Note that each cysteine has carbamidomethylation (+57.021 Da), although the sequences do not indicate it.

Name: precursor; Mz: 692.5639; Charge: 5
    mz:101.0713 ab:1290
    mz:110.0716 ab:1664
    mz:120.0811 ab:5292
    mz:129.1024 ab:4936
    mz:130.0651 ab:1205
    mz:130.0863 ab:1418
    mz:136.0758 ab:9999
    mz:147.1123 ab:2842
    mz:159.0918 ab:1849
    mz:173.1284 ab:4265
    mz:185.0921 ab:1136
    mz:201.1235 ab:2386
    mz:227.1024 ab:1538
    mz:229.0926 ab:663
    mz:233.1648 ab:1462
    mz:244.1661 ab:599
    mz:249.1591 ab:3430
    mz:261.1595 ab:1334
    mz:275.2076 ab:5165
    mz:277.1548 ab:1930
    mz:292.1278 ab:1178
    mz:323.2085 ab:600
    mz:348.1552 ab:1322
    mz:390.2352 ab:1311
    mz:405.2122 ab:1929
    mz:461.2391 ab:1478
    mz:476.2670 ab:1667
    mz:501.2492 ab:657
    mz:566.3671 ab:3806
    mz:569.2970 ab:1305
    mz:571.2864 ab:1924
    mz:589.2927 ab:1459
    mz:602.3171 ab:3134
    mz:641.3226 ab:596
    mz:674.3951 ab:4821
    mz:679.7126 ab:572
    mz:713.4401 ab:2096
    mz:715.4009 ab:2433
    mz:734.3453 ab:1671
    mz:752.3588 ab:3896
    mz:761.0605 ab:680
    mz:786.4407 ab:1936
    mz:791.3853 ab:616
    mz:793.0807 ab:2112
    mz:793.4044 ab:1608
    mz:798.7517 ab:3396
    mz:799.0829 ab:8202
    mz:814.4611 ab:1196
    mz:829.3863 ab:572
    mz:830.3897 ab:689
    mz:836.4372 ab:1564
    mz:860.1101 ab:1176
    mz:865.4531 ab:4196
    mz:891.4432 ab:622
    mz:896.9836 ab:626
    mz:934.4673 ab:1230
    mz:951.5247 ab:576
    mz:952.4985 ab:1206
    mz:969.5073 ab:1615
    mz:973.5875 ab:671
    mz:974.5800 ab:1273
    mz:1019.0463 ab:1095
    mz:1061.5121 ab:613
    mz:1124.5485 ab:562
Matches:
#1 IYQPSYLSINNEVEEKTISIWHVLPDDKK, probability 0.99
PTMs: none | Calculated monoisotopic mass: 3457.7769 Da | Mass error: +1.8 ppm | Matched intensity: 70% | Cleavages seen: 17 of 28 | Taxon: Homo sapiens | Order taken from the database: I1-Y2, P4-S5, N10-E12, E14-I20, P25-D26
Identified fragments: 136.0758 immonium Y, 799.0829 y20³⁺ 13C, 275.2076 y2, 129.1024 y1-H2O, 173.1284 int LS-CO, 865.4531 b7, 752.3588 b6, 249.1591 a2, 798.7517 y20³⁺, 602.3171 y5, 147.1123 y1, 715.4009 y6, 201.1235 int LS, 277.1548 b2, 405.2122 b3, 571.2864 b5-H2O, 159.0918 immonium W, 734.3453 b6-H2O, 476.2670 y8²⁺, 110.0716 immonium H, 969.5073 y16²⁺, 836.4372 y21³⁺, 461.2391 int PSYL, 589.2927 b5, 130.0863 y1-NH3, 348.1552 int PSY, 390.2352 y3, 569.2970 y9²⁺, 101.0713 immonium Q, 934.4673 b8-H2O, 814.4611 y7, 292.1278 int YQ, 185.0921 int PS, 1019.0463 y17²⁺, 229.0926 int NN, 951.5247 y8, 679.7126 y17³⁺

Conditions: Species sampled: Homo sapiens. Conditions of this sample: tag: FLAG. Proteins were digested with trypsin. Fragmentation = HCD.